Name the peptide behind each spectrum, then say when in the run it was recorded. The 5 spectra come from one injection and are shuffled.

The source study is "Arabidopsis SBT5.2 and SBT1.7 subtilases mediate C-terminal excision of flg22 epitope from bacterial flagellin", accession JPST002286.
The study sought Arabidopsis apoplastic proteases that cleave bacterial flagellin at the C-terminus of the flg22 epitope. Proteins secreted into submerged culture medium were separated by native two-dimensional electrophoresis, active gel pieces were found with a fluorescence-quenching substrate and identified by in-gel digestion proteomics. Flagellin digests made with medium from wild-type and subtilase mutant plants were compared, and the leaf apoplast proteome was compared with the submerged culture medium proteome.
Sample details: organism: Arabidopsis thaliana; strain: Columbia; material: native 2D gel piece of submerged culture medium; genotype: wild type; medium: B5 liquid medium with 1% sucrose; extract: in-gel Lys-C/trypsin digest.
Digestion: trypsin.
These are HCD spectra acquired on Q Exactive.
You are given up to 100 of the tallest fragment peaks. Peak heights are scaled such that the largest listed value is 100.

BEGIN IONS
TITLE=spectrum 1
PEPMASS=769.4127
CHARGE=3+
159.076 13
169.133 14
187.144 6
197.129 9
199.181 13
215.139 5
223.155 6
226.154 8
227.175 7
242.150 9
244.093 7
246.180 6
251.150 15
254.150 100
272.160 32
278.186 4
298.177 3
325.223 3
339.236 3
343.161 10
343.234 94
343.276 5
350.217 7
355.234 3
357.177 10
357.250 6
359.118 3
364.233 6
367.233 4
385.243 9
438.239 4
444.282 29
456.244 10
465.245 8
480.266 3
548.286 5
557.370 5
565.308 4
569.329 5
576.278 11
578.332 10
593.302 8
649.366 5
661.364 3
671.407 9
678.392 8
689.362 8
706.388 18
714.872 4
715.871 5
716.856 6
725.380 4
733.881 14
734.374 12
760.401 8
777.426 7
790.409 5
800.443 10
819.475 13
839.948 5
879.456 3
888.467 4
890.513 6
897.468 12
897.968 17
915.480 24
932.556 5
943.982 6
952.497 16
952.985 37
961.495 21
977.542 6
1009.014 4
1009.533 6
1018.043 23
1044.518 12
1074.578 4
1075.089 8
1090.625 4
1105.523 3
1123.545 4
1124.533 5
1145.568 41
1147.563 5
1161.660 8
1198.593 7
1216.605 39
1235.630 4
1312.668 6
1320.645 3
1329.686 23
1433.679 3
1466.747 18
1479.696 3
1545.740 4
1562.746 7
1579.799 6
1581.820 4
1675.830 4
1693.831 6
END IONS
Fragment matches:
246.180	y2 +VK
343.234	y3 +P
444.282	y4 +T
557.370	y5 +L
671.407	y6 +N
800.443	y7 +E
915.480	y8 +D
1044.518	y9 +E
1145.568	y10 +T
1216.605	y11 +A
1329.686	y12 +L
1466.747	y13 +H
733.881	y13 2+
839.948	y15 2+ +VL
897.468	y16 2+ +D
961.495	y17 2+ +Q
1018.043	y18 2+ +L
1074.578	y19 2+ +L
159.076	b2 +GT
272.160	b3 +L
385.243	b4 +L
977.542	b9
1090.625	b10 +L
1161.660	b11 +A
325.223	y3-H2O
1198.593	y11-H2O
1312.668	y12-NH3
888.467	y16-H2O 2+
952.497	y17-H2O 2+
952.985	y17-NH3 2+
1009.533	y18-NH3 2+
254.150	b3-H2O
367.233	b4-H2O
480.266	b9-H2O 2+
357.250	a4
169.133	int PV-CO
187.144	int TL-CO
197.129	int PV
199.181	int LL-CO
215.139	int TL
223.155	int LH-CO
227.175	int LL
242.150	int LQ
244.093	int QD
251.150	int LH
298.177	int TPV
343.161	int QDV
350.217	int VLH
355.234	int LLQ
357.177	int LQD
359.118	int DEN
364.233	int LHL
456.244	int LQDV
465.245	int DVLH
897.968	y16 2+ isotope
1075.089	y19 2+ isotope
Interpretation: GTLLQDVLHLATEDENLTPVK
Match probability: 0.99
Other contenders: none found
Retention time: 38.9 min

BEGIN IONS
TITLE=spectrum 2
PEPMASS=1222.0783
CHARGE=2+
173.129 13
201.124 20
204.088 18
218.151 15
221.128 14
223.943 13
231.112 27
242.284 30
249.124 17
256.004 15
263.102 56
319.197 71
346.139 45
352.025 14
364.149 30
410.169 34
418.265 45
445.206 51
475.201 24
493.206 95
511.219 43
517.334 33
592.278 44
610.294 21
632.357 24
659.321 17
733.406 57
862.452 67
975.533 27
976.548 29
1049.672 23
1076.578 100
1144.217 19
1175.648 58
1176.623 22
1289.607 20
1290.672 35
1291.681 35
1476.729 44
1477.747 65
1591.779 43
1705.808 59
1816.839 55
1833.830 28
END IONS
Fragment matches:
218.151	y2 +AK
319.197	y3 +T
418.265	y4 +V
517.334	y5 +V
632.357	y6 +D
733.406	y7 +T
862.452	y8 +E
975.533	y9 +L
1076.578	y10 +T
1175.648	y11 +V
1290.672	y12 +D
1476.729	y14 +GE
1591.779	y15 +D
1705.808	y16 +N
263.102	b2 +FD
410.169	b3 +F
511.219	b4 +T
201.124	y2-NH3
1816.839	y17-NH3
493.206	b4-H2O
592.278	b5-H2O
221.128	int FT-CO
231.112	int FT-H2O
249.124	int FT
346.139	int DFT-H2O
364.149	int DFT
1291.681	y12 isotope
Interpretation: FDFTVQNDGEDVTLETDVVTAK
Match probability: 0.99
Other contenders: none found
Retention time: 30.5 min

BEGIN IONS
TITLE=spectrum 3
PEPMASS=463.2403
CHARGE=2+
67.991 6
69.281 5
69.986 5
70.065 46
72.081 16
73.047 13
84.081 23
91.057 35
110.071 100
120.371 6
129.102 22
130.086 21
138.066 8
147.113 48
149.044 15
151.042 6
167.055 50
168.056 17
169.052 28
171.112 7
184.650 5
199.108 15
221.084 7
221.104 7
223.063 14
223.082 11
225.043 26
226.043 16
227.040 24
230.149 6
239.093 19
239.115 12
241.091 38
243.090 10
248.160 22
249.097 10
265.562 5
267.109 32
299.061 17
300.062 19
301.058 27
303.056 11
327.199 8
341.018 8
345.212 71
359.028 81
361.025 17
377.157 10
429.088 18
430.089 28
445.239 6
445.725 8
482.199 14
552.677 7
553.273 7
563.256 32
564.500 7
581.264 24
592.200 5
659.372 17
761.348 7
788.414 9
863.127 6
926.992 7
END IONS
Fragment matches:
147.113	y1 +K
248.160	y2 +T
345.212	y3 +P
659.372	y6 +QSV
788.414	y7 +E
267.109	b2 +HE
482.199	b4 +QS
581.264	b5 +V
129.102	y1-H2O
130.086	y1-NH3
230.149	y2-H2O
327.199	y3-H2O
249.097	b2-H2O
377.157	b3-H2O
563.256	b5-H2O
239.115	a2
553.273	a5
171.112	int PT-CO
199.108	int PT
70.065	imm. P
72.081	imm. V
84.081	imm. K-NH3
110.071	imm. H
Interpretation: HEQSVPTK
Match probability: 0.99
Other contenders: none found
Retention time: 7.0 min

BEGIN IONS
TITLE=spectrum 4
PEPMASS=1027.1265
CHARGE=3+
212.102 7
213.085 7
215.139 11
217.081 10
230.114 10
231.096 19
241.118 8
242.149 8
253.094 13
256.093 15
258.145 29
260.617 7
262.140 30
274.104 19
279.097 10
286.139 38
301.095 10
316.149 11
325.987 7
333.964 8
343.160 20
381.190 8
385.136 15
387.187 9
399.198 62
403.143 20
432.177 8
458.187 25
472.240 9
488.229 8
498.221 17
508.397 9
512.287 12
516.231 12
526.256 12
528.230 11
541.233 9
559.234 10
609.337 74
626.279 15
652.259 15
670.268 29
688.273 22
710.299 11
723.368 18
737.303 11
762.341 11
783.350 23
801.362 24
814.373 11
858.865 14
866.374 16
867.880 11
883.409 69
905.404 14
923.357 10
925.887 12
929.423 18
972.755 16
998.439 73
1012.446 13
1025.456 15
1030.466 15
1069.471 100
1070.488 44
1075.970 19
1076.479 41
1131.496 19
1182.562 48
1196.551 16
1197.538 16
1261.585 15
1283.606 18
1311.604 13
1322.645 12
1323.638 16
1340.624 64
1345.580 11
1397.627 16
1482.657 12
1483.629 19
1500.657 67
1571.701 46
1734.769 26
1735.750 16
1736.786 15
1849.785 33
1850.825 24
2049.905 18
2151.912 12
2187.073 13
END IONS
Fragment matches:
262.140	y2 +DK
399.198	y3 +H
512.287	y4 +I
609.337	y5 +P
723.368	y6 +N
883.409	y7 +C[+57.0215]
998.439	y8 +D
1069.471	y9 +A
1182.562	y10 +L
1283.606	y11 +T
1340.624	y12 +G
1500.657	y13 +C[+57.0215]
1571.701	y14 +A
1734.769	y15 +Y
867.880	y15 2+
1849.785	y16 +D
2049.905	y18 +SI
1025.456	y18 2+
1075.970	y19 2+ +T
1196.551	y21 2+ +LQ
1311.604	y23 2+ +TE
1397.627	y25 2+ +GD
1482.657	y27 2+ +GI
286.139	b3 +DGI
343.160	b4 +G
458.187	b5 +D
559.234	b6 +T
688.273	b7 +E
801.362	b8 +L
929.423	b9 +Q
1030.466	b10 +T
381.190	y3-H2O
866.374	y7-NH3
1483.629	y13-NH3
858.865	y15-H2O 2+
1131.496	y20-NH3 2+
541.233	b6-H2O
670.268	b7-H2O
783.350	b8-H2O
1012.446	b10-H2O
258.145	a3
212.102	int NP
213.085	int TE-H2O
215.139	int TL
217.081	int DT
230.114	int QT
231.096	int TE
242.149	int LQ
253.094	int HD
256.093	int GDT-H2O
274.104	int GDT
279.097	int DY
316.149	int SID
387.187	int IGDT
403.143	int GDTE
472.240	int TELQ
1076.479	y19 2+ isotope
Interpretation: DGIGDTELQTSIDYAC[+57.0215]GTLADC[+57.0215]NPIHDK
Match probability: 0.99
Other contenders: none found
Retention time: 32.6 min

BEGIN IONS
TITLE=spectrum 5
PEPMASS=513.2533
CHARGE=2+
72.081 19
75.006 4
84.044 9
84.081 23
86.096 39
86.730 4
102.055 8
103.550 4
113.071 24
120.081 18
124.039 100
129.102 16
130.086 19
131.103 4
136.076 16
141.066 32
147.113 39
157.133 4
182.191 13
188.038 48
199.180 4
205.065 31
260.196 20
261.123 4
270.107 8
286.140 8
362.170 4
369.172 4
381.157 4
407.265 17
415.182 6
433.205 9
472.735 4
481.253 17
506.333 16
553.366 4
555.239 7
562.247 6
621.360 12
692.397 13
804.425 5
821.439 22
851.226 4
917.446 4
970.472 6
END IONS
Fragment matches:
147.113	y1 +K
260.196	y2 +I
407.265	y3 +F
506.333	y4 +V
621.360	y5 +D
692.397	y6 +A
821.439	y7 +E
205.065	b2 +GM[+15.9949]
129.102	y1-H2O
130.086	y1-NH3
141.066	b2-CH4SO
270.107	b3-CH4SO
555.239	b6-CH4SO
481.253	parent-CH4SO 2+
286.140	int ADV
362.170	int DVF
415.182	int EADV
433.205	int ADVF
72.081	imm. V
84.044	imm. E-H2O
84.081	imm. K-NH3
86.096	imm. L/I
102.055	imm. E
120.081	imm. F
Interpretation: GM[+15.9949]EADVFIK
Match probability: 0.99
Other contenders: none found
Retention time: 18.3 min